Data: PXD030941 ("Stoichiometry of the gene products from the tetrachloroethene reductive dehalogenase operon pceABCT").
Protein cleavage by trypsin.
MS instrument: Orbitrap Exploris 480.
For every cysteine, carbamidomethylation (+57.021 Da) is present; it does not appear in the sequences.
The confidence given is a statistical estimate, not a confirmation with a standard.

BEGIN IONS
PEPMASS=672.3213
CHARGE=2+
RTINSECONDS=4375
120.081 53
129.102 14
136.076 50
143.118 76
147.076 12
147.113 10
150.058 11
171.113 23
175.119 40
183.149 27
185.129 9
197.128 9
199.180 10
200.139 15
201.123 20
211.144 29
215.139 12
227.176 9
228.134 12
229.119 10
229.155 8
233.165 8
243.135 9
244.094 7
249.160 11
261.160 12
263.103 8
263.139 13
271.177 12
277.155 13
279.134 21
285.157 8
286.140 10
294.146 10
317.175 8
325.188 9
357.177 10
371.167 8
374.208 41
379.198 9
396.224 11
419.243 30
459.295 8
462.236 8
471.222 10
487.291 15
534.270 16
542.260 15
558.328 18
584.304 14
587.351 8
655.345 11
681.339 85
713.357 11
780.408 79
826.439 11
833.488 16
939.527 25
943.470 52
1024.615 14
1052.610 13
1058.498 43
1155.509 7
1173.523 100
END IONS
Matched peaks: 175.119: y(1), 419.243: y(3), 534.270: y(4), 681.339: y(5), 780.408: y(6), 943.470: y(7), 1058.498: y(8), 1173.523: y(9), 171.113: b(2), 286.140: b(3), 271.177: y(2)-NH3, 1155.509: y(9)-H2O, 143.118: a(2), 201.123: internal-ID-CO, 229.119: internal-ID, 263.103: internal-FD, 263.139: internal-YV, 120.081: F immonium, 136.076: Y immonium
Sequences that fit:
#1 GIDDYVFDMIR [0.99]
Mods: none | Chemical formula: C60H90N14O19S | Precursor error: +3.9 ppm | Share of listed intensity explained: 56% | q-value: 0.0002 | Observed mass: 1342.628 Da